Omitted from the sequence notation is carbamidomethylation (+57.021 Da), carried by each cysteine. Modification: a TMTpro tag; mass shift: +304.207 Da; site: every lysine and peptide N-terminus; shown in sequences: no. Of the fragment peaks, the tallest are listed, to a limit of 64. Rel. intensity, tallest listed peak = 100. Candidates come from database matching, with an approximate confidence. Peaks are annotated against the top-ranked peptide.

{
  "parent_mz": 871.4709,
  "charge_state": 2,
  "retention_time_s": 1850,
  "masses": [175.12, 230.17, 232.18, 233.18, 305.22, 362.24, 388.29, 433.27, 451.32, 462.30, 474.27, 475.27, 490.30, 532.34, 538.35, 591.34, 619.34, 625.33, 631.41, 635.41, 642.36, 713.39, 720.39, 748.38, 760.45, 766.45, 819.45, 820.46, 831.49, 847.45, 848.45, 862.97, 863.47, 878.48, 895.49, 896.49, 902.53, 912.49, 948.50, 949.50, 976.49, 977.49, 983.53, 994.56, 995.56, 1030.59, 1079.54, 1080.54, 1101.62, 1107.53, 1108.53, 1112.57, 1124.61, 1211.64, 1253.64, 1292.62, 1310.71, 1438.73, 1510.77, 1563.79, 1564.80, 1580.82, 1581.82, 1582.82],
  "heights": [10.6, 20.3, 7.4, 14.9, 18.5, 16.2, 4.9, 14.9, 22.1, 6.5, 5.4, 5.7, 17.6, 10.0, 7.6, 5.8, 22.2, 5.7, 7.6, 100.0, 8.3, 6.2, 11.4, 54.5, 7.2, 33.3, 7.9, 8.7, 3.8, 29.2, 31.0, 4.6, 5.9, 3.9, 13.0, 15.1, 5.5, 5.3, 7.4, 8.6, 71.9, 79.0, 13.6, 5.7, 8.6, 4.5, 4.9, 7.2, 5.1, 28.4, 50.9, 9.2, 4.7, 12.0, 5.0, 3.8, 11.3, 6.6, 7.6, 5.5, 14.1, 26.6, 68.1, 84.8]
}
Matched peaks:
  451.32 y_1
  538.35 y_2
  635.41 y_3
  766.45 y_4
  895.49 y_5
  994.56 y_6
  362.24 b_1
  490.30 b_2
  619.34 b_3
  748.38 b_4
  847.45 b_5
  976.49 b_6
  1107.53 b_7
  462.30 a_2
  591.34 a_3
  720.39 a_4
  819.45 a_5
  948.50 a_6
  1079.54 a_7
  305.22 tag ion
  848.45 b_5 13C
  949.50 a_6 13C
  977.49 b_6 13C
First choice: GQEEVEMPSK
Confidence in the match: high, 99%
Also possible: none close
Mods: only the fixed ones
Elemental formula: C62[13C]14H126N14[15N]4O25S
Monoisotopic mass: 1740.9213 Da
Precursor error: +3.4 ppm
Share of listed intensity explained: 53%
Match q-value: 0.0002
Protein's organism: Homo sapiens
Neutral mass: 1740.927 Da

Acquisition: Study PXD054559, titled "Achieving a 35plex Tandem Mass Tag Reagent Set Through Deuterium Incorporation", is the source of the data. In terms of species, the sample is from Homo sapiens. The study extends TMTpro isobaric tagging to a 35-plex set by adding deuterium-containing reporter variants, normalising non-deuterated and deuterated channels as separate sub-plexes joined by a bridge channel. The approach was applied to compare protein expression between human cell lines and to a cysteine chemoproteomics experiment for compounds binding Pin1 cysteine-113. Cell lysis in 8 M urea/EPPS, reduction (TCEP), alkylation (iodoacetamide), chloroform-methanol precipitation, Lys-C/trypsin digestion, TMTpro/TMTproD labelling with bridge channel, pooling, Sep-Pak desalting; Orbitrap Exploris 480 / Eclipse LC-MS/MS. Conditions of this sample: material: cells. The digestion used trypsin. Fragmentation method: HCD.